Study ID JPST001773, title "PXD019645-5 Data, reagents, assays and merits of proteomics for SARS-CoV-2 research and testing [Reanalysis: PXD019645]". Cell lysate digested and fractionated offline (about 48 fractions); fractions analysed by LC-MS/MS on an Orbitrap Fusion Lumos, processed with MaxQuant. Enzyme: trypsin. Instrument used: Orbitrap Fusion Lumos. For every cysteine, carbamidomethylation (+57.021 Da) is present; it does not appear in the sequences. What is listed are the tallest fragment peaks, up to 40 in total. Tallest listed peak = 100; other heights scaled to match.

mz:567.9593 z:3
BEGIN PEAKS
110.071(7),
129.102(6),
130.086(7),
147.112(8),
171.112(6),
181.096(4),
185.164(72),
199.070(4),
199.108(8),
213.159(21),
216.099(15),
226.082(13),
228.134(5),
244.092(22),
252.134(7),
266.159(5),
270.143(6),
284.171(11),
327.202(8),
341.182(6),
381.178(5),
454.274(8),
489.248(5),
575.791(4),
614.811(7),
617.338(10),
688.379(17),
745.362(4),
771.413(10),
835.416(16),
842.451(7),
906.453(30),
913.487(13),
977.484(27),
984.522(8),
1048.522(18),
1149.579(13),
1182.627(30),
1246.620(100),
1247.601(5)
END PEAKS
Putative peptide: VINEPTAAAM(ox)AYGLHK, secure
PTMs: oxidation on M10
Molecular formula: C75H120N20O23S
Monoisotopic mass: 1700.8556 Da
Mass error: +0.3 ppm
Explained intensity: 97%
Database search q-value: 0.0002
Neutral mass: 1700.856 Da
Residues whose order the peaks leave open: V1-I2, G13-L14
Marked peaks: 147.112 [y1] | 284.171 [y2] | 454.274 [y4] | 617.338 [y5] | 688.379 [y6] | 835.416 [y7] | 906.453 [y8] | 977.484 [y9] | 489.248 [y9(2+)] | 1048.522 [y10] | 1149.579 [y11] | 1246.620 [y12] | 745.362 [y14(2+)] | 213.159 [b2] | 327.202 [b3] | 129.102 [y1-H2O] | 130.086 [y1-NH3] | 266.159 [y2-H2O] | 771.413 [y7-CH4SO] | 842.451 [y8-CH4SO] | 913.487 [y9-CH4SO] | 984.522 [y10-CH4SO] | 1182.627 [y12-CH4SO] | 614.811 [y12-H2O(2+)] | 185.164 [a2] | 171.112 [int GL] | 181.096 [int PT-H2O] | 199.108 [int PT] | 216.099 [int NE-CO] | 226.082 [int NE-H2O] | 228.134 [int IN] | 244.092 [int NE] | 252.134 [int PTA-H2O] | 270.143 [int PTA] | 341.182 [int PTAA] | 110.071 [immonium H]